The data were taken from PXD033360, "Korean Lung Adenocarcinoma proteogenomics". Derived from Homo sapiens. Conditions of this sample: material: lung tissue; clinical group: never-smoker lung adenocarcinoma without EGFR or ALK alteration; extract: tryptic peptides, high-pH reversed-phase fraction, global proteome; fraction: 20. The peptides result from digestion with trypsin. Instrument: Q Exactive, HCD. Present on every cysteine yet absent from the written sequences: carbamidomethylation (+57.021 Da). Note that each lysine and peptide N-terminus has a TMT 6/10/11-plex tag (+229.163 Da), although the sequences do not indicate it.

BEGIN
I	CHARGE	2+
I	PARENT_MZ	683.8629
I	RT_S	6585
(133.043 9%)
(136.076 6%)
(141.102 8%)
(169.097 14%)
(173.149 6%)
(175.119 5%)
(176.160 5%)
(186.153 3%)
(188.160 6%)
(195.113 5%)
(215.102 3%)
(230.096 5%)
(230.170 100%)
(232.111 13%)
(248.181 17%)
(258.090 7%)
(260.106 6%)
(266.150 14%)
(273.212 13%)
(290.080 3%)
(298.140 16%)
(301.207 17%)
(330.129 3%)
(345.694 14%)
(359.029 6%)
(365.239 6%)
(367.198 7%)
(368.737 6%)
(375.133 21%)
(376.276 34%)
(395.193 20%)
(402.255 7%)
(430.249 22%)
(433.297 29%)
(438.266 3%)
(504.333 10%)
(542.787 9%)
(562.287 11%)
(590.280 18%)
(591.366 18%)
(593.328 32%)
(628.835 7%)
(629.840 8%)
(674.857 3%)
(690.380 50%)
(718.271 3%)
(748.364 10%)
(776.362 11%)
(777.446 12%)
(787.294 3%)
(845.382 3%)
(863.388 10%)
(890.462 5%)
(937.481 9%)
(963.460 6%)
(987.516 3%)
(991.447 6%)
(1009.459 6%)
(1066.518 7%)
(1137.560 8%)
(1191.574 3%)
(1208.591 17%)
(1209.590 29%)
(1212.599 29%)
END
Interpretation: AECWSQK (99%)
PTMs: only the fixed ones | Elemental formula: C54[13C]8H97N13[15N]2O17S | Precursor mass error: -0.3 ppm | Explained intensity: 42% | Protein match: 5'-3' exoribonuclease 1 (XRN1, Q8IZH2) | Residues: 1302-1308 | Neutral mass: 1365.711 Da | Residues the ladder does not order: none
Peaks accounted for: {"230.170": "whole tag", "376.276": "y1", "430.249": "b2", "590.280": "b3", "591.366": "y3", "301.207": "b1", "273.212": "a1", "777.446": "y4", "776.362": "b4", "562.287": "a3", "748.364": "a4", "863.388": "b5", "504.333": "y2", "937.481": "y5", "133.043": "Imm-C(cam)", "402.255": "a2", "1066.518": "y6", "991.447": "b6", "963.460": "a6", "674.857": "p-H2O++", "845.382": "b5-H2O"}